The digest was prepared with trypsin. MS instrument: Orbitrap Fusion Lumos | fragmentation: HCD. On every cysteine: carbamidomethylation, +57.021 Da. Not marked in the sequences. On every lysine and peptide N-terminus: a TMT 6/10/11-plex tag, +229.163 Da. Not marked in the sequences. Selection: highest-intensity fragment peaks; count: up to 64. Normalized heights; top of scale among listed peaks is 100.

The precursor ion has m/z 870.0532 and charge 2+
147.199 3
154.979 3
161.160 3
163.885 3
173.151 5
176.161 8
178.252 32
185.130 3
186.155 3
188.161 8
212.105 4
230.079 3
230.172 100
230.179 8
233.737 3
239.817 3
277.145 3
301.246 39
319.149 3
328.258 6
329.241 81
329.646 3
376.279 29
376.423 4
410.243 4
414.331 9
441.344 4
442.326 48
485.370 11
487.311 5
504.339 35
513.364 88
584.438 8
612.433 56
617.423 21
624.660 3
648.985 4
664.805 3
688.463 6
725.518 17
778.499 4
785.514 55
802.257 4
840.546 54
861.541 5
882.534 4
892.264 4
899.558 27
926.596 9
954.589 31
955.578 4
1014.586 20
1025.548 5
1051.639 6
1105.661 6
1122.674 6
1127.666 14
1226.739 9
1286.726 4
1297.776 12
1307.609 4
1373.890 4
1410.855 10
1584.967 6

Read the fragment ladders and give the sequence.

The precursor appears at m/z 870.0532 with charge 2+; its neutral mass is 1738.092 Da.

y ions, from the C-terminus, starting at water plus a proton (19.018):
y1 376.279: +357.261 = K(+229.16)
y2 504.339: +128.060 = Q
y3 617.423: +113.084 = L/I
y4 688.463: +71.040 = A
y5 785.514: +97.051 = P
y6 899.558: +114.044 = N
y7 1014.586: +115.028 = D
y8 1127.666: +113.080 = L/I
y9 1226.739: +99.073 = V
y10 1297.776: +71.037 = A
y11 1410.855: +113.079 = L/I
Gap between the last y ion and the whole peptide (MH+): 328.24 = V with the terminal +229.16

Reading from the N-terminal end, the b series starts at a proton (1.007):
b1 329.241: +328.234 = V with the terminal +229.16
b2 442.326: +113.085 = L/I
b3 513.364: +71.038 = A
b4 612.433: +99.069 = V
b5 725.518: +113.085 = L/I
b6 840.546: +115.028 = D
b7 954.589: +114.043 = N
b8 1051.639: +97.050 = P
b9 1122.674: +71.035 = A
MH+ less water exceeds the last b ion by 598.41, corresponding to a stretch of undetermined residues

The match is the peptide VIAVLDNPALQK. Its calculated mass is 1738.076 Da. Caveat: nothing in these steps tells L from I.

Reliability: 0.99
Assigned peaks: int IA (185.130), int NP (212.105), int DN (230.079), cleaved tag (230.172), a1 (301.246), b1 (329.241), y1 (376.279), int PALQ (410.243), a2 (414.331), b2 (442.326), a3 (485.370), y2-NH3 (487.311), y2 (504.339), b3 (513.364), a4 (584.438), b4 (612.433), y3 (617.423), y4 (688.463), b5 (725.518), y5 (785.514), b6 (840.546), precursor-NH3(2+) (861.541), y6-NH3 (882.534), y6 (899.558), a7 (926.596), b7 (954.589), y7 (1014.586), b8 (1051.639), b9-NH3 (1105.661), b9 (1122.674), y8 (1127.666), y9 (1226.739), y10 (1297.776), y11 (1410.855)